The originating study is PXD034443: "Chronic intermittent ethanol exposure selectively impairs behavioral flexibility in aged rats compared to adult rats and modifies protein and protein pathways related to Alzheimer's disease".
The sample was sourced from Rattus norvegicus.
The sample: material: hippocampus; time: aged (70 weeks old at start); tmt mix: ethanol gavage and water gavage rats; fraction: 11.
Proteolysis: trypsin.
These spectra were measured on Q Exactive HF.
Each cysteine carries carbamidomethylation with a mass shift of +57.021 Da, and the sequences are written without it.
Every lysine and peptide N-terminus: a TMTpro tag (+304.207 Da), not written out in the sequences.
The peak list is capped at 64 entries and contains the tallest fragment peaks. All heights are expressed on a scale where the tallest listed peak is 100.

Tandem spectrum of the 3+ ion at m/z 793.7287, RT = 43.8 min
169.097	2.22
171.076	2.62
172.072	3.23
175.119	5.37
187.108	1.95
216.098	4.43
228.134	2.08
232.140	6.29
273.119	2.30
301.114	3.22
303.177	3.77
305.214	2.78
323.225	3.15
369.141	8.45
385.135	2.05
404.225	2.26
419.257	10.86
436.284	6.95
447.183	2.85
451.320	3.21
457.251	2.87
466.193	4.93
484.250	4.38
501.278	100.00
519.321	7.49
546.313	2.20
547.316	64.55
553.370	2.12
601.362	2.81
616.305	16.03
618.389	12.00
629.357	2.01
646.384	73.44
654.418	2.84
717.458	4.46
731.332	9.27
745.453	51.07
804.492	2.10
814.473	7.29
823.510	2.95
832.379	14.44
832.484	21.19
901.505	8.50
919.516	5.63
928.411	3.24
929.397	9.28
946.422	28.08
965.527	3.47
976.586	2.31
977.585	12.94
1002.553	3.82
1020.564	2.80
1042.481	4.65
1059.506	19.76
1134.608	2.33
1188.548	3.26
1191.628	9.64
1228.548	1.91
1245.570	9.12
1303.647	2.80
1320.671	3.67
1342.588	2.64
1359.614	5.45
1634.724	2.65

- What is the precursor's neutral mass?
  2378.164 Da, which is the difference m/z − 1.00728 multiplied by 3.

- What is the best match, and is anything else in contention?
  NQVVSSTNGELNTDDPTAGR, probability 99%

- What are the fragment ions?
  int VS-H2O at 169.097; int NG at 172.072; y1 at 175.119; int VS at 187.108; int TN at 216.098; int QV at 228.134; y2 at 232.140; int TNG at 273.119; int NGE at 301.114; y3 at 303.177; cleaved tag at 305.214; y4 at 404.225; b1 at 419.257; y5-NH3 at 484.250; y5 at 501.278; a2 at 519.321; b2 at 547.316; y6 at 616.305; a3 at 618.389; b3-NH3 at 629.357; b3 at 646.384; a4 at 717.458; y7 at 731.332; b4 at 745.453; a5 at 804.492; b5-H2O at 814.473; y8 at 832.379; b5 at 832.484; b6-H2O at 901.505; b6 at 919.516; y9-H2O at 928.411; y9-NH3 at 929.397; y9 at 946.422; b7-H2O at 1002.553; b7 at 1020.564; y10-NH3 at 1042.481; y10 at 1059.506; b8 at 1134.608; y11 at 1188.548; b9 at 1191.628; y12-NH3 at 1228.548; y12 at 1245.570; b10-NH3 at 1303.647; b10 at 1320.671; y13-NH3 at 1342.588; y13 at 1359.614; y16 at 1634.724

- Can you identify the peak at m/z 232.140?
  Assignment for m/z 232.140: y2, i.e. the last 2 residues (GR), charge 1+.